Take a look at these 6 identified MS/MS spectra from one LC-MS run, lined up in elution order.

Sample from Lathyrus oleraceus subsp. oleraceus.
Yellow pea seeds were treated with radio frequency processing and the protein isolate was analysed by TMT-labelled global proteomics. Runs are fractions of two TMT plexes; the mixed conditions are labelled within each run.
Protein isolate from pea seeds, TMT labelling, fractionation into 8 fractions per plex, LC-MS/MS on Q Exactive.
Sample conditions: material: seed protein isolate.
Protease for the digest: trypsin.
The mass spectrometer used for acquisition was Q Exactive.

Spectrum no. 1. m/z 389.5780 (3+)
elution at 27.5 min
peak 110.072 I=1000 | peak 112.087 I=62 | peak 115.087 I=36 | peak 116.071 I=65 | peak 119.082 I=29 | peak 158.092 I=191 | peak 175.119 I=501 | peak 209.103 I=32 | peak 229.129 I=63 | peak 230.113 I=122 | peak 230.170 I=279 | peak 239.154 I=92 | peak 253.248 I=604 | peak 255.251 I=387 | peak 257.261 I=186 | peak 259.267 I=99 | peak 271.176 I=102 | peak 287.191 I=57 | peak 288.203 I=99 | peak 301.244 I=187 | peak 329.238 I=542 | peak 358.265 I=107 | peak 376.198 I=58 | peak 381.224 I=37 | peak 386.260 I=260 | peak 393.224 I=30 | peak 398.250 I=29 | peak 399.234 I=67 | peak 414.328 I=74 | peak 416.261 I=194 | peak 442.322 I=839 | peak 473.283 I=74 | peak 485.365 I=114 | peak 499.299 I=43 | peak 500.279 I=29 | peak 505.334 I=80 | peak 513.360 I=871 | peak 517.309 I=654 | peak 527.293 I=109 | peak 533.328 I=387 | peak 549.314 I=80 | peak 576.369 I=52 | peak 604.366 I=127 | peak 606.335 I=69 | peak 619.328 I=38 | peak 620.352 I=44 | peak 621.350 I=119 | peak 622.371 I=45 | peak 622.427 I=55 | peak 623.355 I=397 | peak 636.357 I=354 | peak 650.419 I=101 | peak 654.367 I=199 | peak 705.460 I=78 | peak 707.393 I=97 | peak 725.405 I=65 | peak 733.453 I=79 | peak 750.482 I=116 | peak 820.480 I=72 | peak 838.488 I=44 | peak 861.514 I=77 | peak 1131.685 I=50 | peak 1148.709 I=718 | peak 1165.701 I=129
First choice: (+229.16)-VLAHTQIR [very strong, 99%]
Mods: a TMT 6/10/11-plex tag on the N-terminus | Mass error: -1.1 ppm | Matched intensity: 60% | Order not fixed by the main ion series: none
Assigned peaks: {"175.119": "y(1) +R", "288.203": "y(2) +I", "416.261": "y(3) +Q", "517.309": "y(4) +T", "654.367": "y(5) +H", "725.405": "y(6) +A", "838.488": "y(7) +L", "329.238": "b(1) +(+229.16)-V", "442.322": "b(2) +L", "513.360": "b(3) +A", "650.419": "b(4) +H", "158.092": "y(1)-NH3", "271.176": "y(2)-NH3", "398.250": "y(3)-H2O", "399.234": "y(3)-NH3", "499.299": "y(4)-H2O", "500.279": "y(4)-NH3", "636.357": "y(5)-H2O", "707.393": "y(6)-H2O", "820.480": "y(7)-H2O", "733.453": "b(5)-H2O", "861.514": "b(6)-H2O", "301.244": "a(1)", "414.328": "a(2)", "485.365": "a(3)", "622.427": "a(4)", "209.103": "AH internal", "230.113": "TQ internal", "110.072": "immonium H", "112.087": "immonium R-NH3", "230.170": "cleaved tag"}

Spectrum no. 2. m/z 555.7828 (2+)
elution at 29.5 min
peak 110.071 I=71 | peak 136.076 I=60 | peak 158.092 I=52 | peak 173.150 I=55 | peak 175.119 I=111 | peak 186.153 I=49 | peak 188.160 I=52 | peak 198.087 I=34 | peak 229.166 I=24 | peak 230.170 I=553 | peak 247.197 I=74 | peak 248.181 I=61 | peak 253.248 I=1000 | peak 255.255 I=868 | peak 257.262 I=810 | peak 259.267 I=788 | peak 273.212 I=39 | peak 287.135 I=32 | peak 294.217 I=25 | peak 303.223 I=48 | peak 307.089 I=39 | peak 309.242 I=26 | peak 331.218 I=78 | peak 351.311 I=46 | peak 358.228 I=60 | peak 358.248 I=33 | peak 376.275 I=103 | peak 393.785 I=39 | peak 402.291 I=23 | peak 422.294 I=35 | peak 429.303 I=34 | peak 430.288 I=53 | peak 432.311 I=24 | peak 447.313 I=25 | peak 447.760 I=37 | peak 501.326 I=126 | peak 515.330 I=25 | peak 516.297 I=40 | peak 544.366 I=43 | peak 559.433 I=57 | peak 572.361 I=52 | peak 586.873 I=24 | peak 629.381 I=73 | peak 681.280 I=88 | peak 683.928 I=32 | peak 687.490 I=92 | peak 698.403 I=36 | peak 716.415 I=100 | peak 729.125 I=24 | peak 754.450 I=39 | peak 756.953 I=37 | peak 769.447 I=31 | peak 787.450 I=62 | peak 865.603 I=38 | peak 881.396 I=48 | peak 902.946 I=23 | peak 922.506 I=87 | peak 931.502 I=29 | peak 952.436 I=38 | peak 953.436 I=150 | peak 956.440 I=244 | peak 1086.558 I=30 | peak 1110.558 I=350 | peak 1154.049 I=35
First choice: [+229.1629]-TVAAGSAC[+45.9877]R [strong, 90%]
Protein match: Uncharacterized protein (KIW84_034688, A0A9D5B4W5)
Assigned peaks: {"175.119": "y(1) +R", "681.280": "y(7)", "331.218": "b(1) +[+229.1629]-T", "430.288": "b(2) +V", "501.326": "b(3) +A", "572.361": "b(4) +A", "629.381": "b(5) +G", "716.415": "b(6) +S", "787.450": "b(7) +A", "158.092": "y(1)-NH3", "307.089": "y(2)-NH3", "698.403": "b(6)-H2O", "769.447": "b(7)-H2O", "303.223": "a(1)", "402.291": "a(2)", "544.366": "a(4)", "1110.558": "p", "230.170": "cleaved tag"}

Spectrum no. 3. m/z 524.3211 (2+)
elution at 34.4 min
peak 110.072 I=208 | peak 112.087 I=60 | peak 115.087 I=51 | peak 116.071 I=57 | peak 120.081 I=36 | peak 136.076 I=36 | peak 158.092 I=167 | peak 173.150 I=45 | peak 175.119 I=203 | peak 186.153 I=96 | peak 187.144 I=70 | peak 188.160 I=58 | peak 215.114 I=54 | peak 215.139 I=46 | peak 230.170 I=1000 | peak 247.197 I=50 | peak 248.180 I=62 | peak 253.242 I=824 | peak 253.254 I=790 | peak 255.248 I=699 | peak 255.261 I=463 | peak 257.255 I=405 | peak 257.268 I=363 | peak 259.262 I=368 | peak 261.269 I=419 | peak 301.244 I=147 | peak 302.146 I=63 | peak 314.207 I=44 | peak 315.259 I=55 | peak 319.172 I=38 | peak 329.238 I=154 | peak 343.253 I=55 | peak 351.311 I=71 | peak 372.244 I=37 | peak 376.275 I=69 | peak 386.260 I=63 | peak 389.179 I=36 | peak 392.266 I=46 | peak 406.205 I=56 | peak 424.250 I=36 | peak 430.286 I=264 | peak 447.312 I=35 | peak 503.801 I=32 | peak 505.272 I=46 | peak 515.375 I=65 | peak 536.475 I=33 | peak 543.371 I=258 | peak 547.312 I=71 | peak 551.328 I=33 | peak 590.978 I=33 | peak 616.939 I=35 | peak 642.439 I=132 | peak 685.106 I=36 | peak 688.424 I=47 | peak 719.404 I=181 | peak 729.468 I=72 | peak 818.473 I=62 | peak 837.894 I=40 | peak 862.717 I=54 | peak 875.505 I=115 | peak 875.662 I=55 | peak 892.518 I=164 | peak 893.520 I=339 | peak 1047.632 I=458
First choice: (+229.16)-VTIVSSGR [very strong, 99%]
Mods: a TMT 6/10/11-plex tag on the N-terminus | Mass error: -1.0 ppm | Matched intensity: 34% | Protein match: Ketose-bisphosphate aldolase class-II family protein (KIW84_010804, A0A9D4YKT7) | Order not fixed by the main ion series: S6-G7
Assigned peaks: {"175.119": "y(1) +R", "319.172": "y(3) +SG", "406.205": "y(4) +S", "505.272": "y(5) +V", "719.404": "y(7) +TI", "329.238": "b(1) +(+229.16)-V", "430.286": "b(2) +T", "543.371": "b(3) +I", "642.439": "b(4) +V", "729.468": "b(5) +S", "158.092": "y(1)-NH3", "215.114": "y(2)-NH3", "302.146": "y(3)-NH3", "389.179": "y(4)-NH3", "301.244": "a(1)", "515.375": "a(3)", "1047.632": "p", "112.087": "immonium R-NH3", "230.170": "cleaved tag"}

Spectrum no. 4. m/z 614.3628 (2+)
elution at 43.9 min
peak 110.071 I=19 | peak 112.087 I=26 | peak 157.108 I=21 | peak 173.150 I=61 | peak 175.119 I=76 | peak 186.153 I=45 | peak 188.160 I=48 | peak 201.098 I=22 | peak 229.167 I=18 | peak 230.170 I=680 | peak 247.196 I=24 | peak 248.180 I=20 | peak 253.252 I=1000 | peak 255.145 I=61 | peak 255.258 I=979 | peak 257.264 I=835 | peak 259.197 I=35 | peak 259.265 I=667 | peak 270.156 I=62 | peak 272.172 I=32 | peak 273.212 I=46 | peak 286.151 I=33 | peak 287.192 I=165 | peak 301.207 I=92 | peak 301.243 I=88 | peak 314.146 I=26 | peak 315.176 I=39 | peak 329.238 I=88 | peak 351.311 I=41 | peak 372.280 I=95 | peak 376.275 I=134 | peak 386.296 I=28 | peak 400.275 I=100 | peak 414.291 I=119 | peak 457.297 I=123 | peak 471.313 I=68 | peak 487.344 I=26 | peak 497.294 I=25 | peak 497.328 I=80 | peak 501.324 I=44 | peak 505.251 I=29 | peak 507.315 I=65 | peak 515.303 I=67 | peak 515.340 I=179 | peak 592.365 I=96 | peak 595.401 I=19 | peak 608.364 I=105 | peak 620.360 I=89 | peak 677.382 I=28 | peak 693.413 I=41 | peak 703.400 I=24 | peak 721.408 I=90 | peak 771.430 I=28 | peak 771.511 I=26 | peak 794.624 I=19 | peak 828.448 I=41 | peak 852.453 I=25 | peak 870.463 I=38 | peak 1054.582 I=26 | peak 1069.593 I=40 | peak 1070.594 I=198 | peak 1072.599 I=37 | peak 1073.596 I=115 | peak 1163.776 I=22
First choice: (+229.16)-GLGYTMK(+229.16) [strong, 90%]
Mods: a TMT 6/10/11-plex tag on the N-terminus and a TMT 6/10/11-plex tag on K7 | Mass error: +1.0 ppm | Matched intensity: 25% | Protein match: Water stress and hypersensitive response domain-containing protein (KIW84_020624, A0A9D4Y7M1) | Order not fixed by the main ion series: none
Assigned peaks: {"376.275": "y(1) +K(+229.16)", "507.315": "y(2) +M", "608.364": "y(3) +T", "771.430": "y(4) +Y", "828.448": "y(5) +G", "287.192": "b(1) +(+229.16)-G", "400.275": "b(2) +L", "457.297": "b(3) +G", "620.360": "b(4) +Y", "721.408": "b(5) +T", "852.453": "b(6) +M", "703.400": "b(5)-H2O", "259.197": "a(1)", "372.280": "a(2)", "592.365": "a(4)", "693.413": "a(5)", "230.170": "cleaved tag"}

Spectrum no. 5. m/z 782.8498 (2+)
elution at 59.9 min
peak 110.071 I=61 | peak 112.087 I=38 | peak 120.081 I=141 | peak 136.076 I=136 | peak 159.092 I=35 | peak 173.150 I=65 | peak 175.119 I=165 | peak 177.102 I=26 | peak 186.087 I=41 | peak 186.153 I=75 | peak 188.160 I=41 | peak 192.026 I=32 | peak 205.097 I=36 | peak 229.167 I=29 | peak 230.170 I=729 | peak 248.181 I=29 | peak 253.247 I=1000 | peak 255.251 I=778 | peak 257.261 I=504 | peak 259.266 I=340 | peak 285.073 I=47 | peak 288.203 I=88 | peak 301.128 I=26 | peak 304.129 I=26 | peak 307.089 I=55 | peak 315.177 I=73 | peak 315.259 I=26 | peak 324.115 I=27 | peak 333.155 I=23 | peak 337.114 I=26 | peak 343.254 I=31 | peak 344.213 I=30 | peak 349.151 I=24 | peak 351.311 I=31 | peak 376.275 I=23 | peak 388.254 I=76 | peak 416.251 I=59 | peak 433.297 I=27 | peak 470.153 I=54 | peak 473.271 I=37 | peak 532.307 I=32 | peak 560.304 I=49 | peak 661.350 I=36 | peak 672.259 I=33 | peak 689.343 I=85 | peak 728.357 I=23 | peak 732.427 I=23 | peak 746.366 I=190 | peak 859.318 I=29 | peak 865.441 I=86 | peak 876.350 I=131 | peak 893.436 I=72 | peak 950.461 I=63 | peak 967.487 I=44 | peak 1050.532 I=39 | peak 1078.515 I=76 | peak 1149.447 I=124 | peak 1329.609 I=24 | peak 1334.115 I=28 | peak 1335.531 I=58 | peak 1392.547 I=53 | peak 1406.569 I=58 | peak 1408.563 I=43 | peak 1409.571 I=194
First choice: [+229.1629]-WGSEGFGQYC[+45.9877]R [strong, 90%]
Protein match: aminopyrimidine aminohydrolase (KIW84_040875, A0A9D4X6Q6)
Assigned peaks: {"175.119": "y(1) +R", "324.115": "y(2) +C[+45.9877]", "672.259": "y(5) +GQY", "876.350": "y(7) +GF", "1149.447": "y(10) +GSE", "416.251": "b(1) +[+229.1629]-W", "473.271": "b(2) +G", "560.304": "b(3) +S", "689.343": "b(4) +E", "746.366": "b(5) +G", "893.436": "b(6) +F", "950.461": "b(7) +G", "1078.515": "b(8) +Q", "307.089": "y(2)-NH3", "470.153": "y(3)-NH3", "859.318": "y(7)-NH3", "728.357": "b(5)-H2O", "388.254": "a(1)", "532.307": "a(3)", "661.350": "a(4)", "865.441": "a(6)", "333.155": "FGQ internal", "349.151": "GQY internal", "112.087": "immonium R-NH3", "120.081": "immonium F", "136.076": "immonium Y", "159.092": "immonium W", "230.170": "cleaved tag"}

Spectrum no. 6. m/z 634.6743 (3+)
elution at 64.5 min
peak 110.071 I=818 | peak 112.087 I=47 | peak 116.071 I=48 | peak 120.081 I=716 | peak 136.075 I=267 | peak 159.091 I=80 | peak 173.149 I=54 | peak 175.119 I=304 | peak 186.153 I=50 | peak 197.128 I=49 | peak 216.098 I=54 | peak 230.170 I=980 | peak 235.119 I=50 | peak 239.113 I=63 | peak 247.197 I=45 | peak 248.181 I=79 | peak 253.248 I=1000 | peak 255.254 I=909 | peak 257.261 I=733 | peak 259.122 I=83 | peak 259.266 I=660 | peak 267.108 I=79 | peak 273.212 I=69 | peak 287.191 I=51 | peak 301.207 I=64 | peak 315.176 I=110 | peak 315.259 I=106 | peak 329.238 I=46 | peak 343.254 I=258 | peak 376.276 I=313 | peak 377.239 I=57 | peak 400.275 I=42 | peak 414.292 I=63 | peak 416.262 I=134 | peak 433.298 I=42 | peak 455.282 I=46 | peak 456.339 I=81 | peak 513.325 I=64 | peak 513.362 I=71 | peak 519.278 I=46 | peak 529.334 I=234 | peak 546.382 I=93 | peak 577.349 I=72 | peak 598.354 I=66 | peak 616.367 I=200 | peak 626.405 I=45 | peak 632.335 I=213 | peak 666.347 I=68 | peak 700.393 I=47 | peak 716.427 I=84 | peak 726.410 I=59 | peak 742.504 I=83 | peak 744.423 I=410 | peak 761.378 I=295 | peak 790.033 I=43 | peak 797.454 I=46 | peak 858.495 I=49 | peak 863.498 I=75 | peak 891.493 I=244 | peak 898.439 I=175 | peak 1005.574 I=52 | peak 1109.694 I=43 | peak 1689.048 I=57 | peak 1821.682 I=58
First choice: (+229.16)-IWSQFLHESEAGLR [very strong, 99%]
Mods: a TMT 6/10/11-plex tag on the N-terminus | Mass error: +0.6 ppm | Matched intensity: 47% | Protein match: Aminopeptidase (KIW84_051242, A0A9D4WJM1) | Order not fixed by the main ion series: S9-E10, A11-L13
Assigned peaks: {"175.119": "y(1) +R", "416.262": "y(4) +AGL", "632.335": "y(6) +SE", "761.378": "y(7) +E", "898.439": "y(8) +H", "343.254": "b(1) +(+229.16)-I", "529.334": "b(2) +W", "616.367": "b(3) +S", "744.423": "b(4) +Q", "891.493": "b(5) +F", "598.354": "b(3)-H2O", "726.410": "b(4)-H2O", "315.259": "a(1)", "716.427": "a(4)", "863.498": "a(5)", "110.071": "immonium H", "112.087": "immonium R-NH3", "120.081": "immonium F", "159.091": "immonium W", "230.170": "cleaved tag"}